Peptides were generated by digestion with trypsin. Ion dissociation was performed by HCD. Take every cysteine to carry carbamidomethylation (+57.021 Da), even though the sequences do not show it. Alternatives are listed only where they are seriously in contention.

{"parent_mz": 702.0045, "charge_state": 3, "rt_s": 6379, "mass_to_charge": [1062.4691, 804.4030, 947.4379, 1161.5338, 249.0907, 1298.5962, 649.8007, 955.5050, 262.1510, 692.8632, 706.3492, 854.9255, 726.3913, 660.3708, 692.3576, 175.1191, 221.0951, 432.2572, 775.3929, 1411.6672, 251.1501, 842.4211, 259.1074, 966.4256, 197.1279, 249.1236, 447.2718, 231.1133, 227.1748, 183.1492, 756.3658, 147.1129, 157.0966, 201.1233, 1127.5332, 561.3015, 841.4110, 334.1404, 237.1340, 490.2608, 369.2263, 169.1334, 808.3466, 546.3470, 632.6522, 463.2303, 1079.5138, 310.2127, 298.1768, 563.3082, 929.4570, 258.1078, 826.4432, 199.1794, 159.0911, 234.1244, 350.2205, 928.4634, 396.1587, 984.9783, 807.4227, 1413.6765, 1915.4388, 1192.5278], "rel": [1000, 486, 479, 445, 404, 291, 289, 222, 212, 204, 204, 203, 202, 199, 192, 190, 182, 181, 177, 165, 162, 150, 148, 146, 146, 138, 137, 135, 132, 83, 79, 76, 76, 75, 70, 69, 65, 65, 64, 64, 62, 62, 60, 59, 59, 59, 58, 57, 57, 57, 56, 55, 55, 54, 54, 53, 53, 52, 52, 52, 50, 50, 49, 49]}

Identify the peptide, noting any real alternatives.
#1 M[Oxidation]TFTPVLHVN[Deamidated]GDDVESAVR: 99%

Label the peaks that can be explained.
169.13 → internal-PV-28
175.12 → y1
197.13 → internal-PV
221.10 → a2
231.11 → internal-TF-18
237.13 → internal-HV
249.09 → b2
249.12 → internal-TF
251.15 → internal-LH
298.18 → internal-TPV
310.21 → internal-PVL
350.22 → internal-VLH
396.16 → b3
432.26 → y4
447.27 → internal-PVLH
463.23 → b8-18^2+
561.30 → y5
649.80 → y12^2+
660.37 → y6
706.35 → y13^2+
775.39 → y7
804.40 → y15^2+
854.93 → y16^2+
928.46 → y17^2+
947.44 → y9
1062.47 → y10
1161.53 → y11
1298.60 → y12
1411.67 → y13

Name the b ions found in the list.
b2 and b3.

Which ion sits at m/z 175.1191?
Ion: y1. m/z: 175.1191. Corresponds to the last residue (R), charge 1+.

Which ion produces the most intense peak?
The peak at m/z 1062.4691 is the ion y10, which here means the last 10 residues (NGDDVESAVR), charge 1+.

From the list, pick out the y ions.
y1, y4, y5, y6, y7, y9, y10, y11, y12, y13, y15, y16 and y17.